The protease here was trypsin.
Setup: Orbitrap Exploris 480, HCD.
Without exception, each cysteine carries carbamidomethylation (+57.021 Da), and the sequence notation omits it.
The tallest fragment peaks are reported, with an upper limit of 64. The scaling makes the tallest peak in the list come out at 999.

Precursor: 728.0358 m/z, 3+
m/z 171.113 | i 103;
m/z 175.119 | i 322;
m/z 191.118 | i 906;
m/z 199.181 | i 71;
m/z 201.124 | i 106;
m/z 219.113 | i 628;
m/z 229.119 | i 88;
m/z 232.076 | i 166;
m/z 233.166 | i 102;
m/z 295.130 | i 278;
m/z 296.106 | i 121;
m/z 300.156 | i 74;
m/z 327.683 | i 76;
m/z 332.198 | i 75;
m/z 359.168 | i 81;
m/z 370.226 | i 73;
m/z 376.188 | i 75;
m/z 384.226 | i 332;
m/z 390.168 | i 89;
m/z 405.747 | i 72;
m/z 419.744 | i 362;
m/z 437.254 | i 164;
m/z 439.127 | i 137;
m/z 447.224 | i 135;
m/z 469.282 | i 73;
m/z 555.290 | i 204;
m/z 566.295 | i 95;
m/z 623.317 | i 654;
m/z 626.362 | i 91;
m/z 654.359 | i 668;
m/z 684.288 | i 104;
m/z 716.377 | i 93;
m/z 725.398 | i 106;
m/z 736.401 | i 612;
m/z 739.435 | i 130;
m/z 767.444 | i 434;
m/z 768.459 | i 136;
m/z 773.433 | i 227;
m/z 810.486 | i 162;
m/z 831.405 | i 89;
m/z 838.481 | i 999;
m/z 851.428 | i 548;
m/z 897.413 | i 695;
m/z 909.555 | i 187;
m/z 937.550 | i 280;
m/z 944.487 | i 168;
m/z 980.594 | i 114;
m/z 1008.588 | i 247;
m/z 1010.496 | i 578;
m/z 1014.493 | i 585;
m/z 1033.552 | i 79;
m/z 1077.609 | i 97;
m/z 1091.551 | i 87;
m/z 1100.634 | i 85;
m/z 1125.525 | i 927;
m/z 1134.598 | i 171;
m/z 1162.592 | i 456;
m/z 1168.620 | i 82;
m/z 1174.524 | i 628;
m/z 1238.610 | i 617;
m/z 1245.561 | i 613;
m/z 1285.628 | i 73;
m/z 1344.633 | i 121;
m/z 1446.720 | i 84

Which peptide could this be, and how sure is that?
SRDPVVLAVACYDIGEYVR
P(correct): 99%

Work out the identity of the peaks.
838.481 b8+, 654.359 b6+, 623.317 y5+, 1174.524 y9+, 1245.561 y10+, 736.401 y6+, 1014.493 y8+, 851.428 y7+, 767.444 b7+, 419.744 b8++, 384.226 b7++, 175.119 y1+, 937.550 b9+, 1008.588 b10+, 555.290 b5+, 909.555 a9+, 232.076 internal AC, 437.254 y3+, 810.486 a8+, 439.127 internal CYD, 1344.633 y11+, 980.594 a10+, 201.124 internal DI-CO, 171.113 internal AV, 566.295 y4+, 626.362 a6+, 229.119 internal DI, 1091.551 precursor++, 1446.720 b13+, 1168.620 b11+, 359.168 b3+, 327.683 b6++, 300.156 internal IGE, 469.282 b9++

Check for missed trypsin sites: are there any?
1; cleavage was missed after R2.

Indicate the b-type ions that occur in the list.
b3, b5, b6, b7, b8, b9, b10, b11 and b13.